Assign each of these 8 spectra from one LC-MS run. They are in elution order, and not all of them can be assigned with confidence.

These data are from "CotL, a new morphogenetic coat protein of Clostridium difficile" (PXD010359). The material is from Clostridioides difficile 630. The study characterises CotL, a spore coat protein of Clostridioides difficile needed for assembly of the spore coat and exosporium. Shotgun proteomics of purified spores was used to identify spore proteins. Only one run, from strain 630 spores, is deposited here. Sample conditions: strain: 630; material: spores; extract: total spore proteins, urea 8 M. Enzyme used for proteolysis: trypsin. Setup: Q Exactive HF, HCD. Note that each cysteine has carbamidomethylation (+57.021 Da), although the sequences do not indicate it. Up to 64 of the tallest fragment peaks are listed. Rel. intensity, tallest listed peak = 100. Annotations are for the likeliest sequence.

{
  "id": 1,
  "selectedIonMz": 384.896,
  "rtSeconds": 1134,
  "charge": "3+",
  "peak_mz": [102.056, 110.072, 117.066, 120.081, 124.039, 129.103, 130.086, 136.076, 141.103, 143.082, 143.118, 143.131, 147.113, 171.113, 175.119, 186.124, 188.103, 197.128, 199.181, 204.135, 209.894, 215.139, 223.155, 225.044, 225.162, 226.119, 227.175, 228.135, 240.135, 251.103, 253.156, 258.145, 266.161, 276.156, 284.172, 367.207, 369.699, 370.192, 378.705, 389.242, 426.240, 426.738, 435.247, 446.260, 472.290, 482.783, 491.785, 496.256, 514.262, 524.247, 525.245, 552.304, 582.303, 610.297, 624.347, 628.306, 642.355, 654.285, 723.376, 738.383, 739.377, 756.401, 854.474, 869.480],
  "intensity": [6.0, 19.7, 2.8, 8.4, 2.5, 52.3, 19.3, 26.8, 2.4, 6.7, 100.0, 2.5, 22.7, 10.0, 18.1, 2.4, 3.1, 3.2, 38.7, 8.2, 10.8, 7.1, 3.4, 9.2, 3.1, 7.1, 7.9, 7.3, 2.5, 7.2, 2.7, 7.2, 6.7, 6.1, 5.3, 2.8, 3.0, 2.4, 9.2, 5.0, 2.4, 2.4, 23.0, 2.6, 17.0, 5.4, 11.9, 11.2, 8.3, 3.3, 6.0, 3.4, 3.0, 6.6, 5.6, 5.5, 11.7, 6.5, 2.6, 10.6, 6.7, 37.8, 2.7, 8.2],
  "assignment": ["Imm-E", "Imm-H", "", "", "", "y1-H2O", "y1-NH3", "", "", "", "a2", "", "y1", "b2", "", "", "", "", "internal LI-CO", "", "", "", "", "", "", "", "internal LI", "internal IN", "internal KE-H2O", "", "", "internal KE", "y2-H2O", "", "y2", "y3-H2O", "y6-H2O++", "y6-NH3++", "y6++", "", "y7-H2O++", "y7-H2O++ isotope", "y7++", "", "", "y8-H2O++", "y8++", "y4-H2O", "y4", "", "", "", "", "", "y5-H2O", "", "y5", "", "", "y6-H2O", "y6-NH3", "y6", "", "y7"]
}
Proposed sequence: GLIINKETHK
Confidence: confident, 99%
Lower-ranked matches: n/a
Modified residues: none | Intensity explained: 69% | Organism: Clostridioides difficile

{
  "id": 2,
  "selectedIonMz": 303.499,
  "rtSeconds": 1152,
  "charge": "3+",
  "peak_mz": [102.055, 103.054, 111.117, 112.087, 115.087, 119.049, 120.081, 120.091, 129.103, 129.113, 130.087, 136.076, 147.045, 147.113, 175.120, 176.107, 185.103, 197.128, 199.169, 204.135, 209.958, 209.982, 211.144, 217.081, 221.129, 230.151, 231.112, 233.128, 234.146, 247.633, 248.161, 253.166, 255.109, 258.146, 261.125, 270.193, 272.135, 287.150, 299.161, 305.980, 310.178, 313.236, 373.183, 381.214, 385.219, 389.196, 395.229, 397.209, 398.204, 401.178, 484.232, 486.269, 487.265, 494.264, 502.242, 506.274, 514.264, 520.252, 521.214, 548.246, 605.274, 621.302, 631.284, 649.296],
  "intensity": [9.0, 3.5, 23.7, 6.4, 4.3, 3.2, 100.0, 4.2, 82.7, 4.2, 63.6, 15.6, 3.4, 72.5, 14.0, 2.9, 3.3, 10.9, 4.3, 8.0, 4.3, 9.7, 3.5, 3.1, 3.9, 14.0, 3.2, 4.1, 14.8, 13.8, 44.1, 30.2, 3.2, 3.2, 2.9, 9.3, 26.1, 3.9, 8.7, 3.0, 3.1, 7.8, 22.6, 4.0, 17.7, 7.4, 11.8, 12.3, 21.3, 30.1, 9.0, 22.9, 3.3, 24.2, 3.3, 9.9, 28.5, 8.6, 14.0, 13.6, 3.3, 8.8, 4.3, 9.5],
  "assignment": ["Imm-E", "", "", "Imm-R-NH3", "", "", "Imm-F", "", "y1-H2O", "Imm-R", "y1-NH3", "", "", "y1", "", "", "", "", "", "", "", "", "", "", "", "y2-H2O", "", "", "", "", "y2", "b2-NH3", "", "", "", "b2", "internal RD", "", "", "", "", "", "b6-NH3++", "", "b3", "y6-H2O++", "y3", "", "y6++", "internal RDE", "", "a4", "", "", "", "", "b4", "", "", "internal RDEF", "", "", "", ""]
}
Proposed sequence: IRDEFTK
Confidence: confident, 99%
Lower-ranked matches: n/a
Modified residues: none | Intensity explained: 67% | Organism: Clostridioides difficile

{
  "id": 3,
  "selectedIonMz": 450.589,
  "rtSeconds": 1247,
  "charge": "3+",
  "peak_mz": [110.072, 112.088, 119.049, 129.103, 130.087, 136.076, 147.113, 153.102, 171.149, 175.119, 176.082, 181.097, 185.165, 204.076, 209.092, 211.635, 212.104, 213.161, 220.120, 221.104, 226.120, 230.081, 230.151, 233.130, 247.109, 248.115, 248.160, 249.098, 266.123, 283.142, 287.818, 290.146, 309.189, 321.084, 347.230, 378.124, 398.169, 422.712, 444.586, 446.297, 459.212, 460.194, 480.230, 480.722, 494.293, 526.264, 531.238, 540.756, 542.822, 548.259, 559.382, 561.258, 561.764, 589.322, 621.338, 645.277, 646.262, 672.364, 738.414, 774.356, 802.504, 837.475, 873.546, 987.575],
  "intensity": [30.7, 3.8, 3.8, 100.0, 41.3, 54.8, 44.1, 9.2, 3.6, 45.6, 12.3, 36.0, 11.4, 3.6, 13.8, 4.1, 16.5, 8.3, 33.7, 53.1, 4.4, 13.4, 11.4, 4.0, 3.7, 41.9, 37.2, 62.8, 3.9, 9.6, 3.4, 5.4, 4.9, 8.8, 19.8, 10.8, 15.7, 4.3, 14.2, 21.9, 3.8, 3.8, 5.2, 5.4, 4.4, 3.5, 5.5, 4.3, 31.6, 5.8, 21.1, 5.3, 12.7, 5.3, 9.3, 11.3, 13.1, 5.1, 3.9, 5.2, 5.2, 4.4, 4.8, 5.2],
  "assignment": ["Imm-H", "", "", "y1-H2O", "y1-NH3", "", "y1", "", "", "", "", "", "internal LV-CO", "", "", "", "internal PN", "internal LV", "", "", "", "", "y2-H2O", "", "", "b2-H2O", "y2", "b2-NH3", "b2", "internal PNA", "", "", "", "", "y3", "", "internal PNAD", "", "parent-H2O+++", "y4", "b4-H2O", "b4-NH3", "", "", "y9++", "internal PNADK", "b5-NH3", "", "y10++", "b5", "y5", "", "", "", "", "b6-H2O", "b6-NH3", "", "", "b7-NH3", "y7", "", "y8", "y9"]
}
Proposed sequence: QHPNADKLVVTK
Confidence: confident, 99%
Lower-ranked matches: n/a
Modified residues: none | Intensity explained: 61% | Organism: Clostridioides difficile

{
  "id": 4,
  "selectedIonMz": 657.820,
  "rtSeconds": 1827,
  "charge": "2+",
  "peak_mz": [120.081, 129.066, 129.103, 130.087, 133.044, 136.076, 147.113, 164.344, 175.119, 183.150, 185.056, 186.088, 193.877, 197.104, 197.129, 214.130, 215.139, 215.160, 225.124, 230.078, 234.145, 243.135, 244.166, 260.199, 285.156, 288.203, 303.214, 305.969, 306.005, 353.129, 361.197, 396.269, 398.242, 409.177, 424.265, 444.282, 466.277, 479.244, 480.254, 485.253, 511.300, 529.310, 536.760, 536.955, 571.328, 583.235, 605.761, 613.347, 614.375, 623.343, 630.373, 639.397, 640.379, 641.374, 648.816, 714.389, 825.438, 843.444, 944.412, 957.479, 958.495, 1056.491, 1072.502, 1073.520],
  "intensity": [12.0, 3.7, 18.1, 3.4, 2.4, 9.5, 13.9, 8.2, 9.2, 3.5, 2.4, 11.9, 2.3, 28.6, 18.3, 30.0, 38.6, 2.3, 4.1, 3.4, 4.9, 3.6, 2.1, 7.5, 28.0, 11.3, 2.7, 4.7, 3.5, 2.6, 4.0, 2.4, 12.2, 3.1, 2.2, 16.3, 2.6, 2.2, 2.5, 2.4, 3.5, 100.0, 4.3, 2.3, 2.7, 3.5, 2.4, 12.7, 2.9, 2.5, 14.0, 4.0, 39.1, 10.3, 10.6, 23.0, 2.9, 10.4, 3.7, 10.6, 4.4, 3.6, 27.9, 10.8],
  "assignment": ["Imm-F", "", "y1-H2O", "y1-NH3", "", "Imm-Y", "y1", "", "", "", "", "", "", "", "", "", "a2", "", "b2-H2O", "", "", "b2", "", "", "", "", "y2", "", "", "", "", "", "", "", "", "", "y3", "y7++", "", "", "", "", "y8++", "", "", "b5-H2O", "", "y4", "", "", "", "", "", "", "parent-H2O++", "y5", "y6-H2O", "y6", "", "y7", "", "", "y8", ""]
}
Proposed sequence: EIDNETFYRK
Confidence: confident, 99%
Lower-ranked matches: n/a
Modified residues: none | Intensity explained: 33% | Organism: Clostridioides difficile

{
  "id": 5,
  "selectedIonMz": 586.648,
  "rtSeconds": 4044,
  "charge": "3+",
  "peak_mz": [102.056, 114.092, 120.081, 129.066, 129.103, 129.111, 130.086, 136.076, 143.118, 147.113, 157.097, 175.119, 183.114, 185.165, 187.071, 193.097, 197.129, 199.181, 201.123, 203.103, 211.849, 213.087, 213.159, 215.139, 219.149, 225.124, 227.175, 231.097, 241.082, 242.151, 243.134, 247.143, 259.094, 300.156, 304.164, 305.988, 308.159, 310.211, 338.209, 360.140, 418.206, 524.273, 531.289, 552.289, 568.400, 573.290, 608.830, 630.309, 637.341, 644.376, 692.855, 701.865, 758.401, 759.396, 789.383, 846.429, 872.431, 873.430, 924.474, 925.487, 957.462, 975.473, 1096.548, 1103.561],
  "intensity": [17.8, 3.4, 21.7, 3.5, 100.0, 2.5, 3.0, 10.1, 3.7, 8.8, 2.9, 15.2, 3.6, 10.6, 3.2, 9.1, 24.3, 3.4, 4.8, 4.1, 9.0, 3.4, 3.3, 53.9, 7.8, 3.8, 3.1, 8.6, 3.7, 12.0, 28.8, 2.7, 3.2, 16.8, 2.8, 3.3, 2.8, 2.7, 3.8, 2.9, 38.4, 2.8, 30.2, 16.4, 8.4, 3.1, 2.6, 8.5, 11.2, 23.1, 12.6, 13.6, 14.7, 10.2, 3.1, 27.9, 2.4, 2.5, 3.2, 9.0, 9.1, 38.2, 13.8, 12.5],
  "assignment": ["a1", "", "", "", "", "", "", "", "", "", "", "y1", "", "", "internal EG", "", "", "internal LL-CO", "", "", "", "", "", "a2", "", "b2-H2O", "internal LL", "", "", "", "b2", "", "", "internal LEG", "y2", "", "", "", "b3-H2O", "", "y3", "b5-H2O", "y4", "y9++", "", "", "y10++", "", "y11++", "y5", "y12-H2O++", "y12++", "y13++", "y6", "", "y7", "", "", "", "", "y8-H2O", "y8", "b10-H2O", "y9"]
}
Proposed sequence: ELLEGLKESDLINER
Confidence: confident, 99%
Lower-ranked matches: n/a
Modified residues: none | Intensity explained: 57% | Organism: Clostridioides difficile

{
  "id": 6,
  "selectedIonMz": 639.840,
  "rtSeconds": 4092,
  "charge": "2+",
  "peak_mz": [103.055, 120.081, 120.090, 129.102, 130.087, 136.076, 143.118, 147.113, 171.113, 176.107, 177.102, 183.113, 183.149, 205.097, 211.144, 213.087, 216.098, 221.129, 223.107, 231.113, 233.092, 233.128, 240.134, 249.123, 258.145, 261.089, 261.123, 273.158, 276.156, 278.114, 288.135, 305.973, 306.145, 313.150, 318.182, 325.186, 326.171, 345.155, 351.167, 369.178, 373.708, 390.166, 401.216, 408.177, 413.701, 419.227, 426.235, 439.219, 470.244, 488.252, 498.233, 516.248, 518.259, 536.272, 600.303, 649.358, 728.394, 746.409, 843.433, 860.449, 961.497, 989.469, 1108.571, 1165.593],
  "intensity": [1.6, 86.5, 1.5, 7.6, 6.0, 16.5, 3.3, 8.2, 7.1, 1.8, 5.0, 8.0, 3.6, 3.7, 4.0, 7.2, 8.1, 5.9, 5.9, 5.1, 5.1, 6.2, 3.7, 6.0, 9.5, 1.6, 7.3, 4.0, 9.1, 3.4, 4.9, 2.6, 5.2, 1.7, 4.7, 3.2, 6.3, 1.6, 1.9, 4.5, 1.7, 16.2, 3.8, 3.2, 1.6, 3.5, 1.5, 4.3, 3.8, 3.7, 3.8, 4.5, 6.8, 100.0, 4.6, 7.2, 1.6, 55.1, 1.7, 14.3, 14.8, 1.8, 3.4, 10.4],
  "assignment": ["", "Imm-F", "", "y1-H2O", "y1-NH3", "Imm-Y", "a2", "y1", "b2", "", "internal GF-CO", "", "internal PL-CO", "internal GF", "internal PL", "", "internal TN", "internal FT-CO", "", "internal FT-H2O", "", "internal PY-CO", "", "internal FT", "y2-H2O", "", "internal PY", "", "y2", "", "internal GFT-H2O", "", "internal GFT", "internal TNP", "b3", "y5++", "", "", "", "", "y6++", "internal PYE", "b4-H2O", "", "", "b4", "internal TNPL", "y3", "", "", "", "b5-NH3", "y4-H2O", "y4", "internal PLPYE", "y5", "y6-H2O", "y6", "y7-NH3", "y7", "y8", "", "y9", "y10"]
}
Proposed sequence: LGFTNPLPYEK
Confidence: confident, 99%
Lower-ranked matches: n/a
Modified residues: none | Intensity explained: 86% | Organism: Clostridioides difficile

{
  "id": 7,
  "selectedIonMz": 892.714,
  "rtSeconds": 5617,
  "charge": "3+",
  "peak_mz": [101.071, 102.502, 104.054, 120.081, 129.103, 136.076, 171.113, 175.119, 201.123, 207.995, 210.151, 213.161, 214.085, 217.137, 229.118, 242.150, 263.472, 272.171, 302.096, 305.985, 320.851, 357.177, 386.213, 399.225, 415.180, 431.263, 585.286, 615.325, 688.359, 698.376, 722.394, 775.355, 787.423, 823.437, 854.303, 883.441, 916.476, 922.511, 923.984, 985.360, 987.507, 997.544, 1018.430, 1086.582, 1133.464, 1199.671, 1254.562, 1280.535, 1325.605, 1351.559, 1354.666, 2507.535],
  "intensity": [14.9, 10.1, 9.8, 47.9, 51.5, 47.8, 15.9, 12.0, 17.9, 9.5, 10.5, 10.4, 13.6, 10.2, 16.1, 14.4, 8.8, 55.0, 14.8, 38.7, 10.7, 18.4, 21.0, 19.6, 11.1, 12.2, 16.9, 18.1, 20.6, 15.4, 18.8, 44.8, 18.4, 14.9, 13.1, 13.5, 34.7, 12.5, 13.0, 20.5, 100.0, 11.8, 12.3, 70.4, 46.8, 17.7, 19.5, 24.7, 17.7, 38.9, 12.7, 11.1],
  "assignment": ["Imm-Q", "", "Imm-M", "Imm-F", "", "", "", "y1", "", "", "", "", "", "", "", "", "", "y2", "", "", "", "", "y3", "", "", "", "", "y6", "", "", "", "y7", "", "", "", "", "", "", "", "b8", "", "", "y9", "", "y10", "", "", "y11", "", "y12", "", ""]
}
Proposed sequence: FMDSIDEM(ox)VIQAFDDQCTGANPR
Confidence: tentative, 50%
Lower-ranked matches: FM(ox)DSIDEMVIQAFDDQCTGANPR [tentative, 40%]
Positional isomers that this scan does not fully resolve.
Organism: Clostridioides difficile
Probably co-isolated: LGLDADLVAEVQENLGK (2+), giving b2 171.113, b4 399.225, y4 431.263, b6 585.286, y6 688.359, b7 698.376, y8 916.476, y9 987.507, y10 1086.582

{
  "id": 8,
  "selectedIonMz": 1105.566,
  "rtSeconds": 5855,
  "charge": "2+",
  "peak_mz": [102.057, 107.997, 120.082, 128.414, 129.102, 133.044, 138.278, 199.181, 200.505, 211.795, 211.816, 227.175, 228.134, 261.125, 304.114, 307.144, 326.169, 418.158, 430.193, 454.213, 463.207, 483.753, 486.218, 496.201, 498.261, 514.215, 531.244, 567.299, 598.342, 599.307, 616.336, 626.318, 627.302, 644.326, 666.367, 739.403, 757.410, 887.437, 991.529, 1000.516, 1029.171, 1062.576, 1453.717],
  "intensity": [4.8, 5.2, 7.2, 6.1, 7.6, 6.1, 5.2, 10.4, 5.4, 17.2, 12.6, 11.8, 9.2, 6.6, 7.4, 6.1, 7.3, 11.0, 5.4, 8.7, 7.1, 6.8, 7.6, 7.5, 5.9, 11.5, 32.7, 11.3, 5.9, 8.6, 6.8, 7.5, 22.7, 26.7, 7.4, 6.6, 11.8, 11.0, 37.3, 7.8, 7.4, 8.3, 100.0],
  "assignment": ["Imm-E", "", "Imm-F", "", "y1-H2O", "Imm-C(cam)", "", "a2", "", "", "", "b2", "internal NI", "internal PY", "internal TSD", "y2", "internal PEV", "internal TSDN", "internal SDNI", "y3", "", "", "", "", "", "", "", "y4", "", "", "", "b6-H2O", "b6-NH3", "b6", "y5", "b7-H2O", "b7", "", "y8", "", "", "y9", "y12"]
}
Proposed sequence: LITSDNIPYMAPEVVLFCK
Confidence: confident, 99%
Lower-ranked matches: n/a
Modified residues: only the fixed ones | Intensity explained: 66% | Organism: Clostridioides difficile